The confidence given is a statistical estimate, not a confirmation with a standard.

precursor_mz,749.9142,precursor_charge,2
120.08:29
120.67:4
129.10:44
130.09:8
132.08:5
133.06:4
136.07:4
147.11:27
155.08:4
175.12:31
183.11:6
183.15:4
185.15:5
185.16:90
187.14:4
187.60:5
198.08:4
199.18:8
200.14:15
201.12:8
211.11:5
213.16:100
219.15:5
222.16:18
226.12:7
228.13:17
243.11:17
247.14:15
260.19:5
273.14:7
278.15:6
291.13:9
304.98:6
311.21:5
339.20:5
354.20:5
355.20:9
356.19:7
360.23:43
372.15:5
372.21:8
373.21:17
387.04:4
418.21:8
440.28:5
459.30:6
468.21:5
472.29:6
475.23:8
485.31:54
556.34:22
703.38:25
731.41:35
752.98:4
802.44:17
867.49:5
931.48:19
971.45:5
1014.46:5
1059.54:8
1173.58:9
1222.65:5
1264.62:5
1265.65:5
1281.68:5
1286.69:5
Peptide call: IVLNQEVM[+15.9949]APGAIK
Certainty: confident, 99%
Modified residues: oxidation on M8; Precursor mass error: -5.8 ppm; Explained intensity: 57%; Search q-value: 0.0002; Measured neutral mass: 1497.814 Da
Identified fragments: 213.16 (b2), 185.16 (a2), 485.31 (y5), 129.10 (y1-H2O), 147.11 (y1), 703.38 (y7), 556.34 (y6), 931.48 (y9), 802.44 (y8), 243.11 (internal-NQ), 228.13 (internal-LN), 200.14 (internal-LN-CO), 1173.58 (y11), 130.09 (y1-NH3), 1059.54 (y10), 226.12 (internal-APG), 356.19 (internal-LNQ), 339.20 (internal-PGAI), 372.15 (internal-NQE), 260.19 (y2), 440.28 (b4), 867.49 (y9-CH4SO), 155.08 (internal-PG)

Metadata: Derived from Mus musculus. Recorded for this sample: material: male germ cells; fraction: fraction 4. enzyme=trypsin. Instrument: Q Exactive HF, HCD.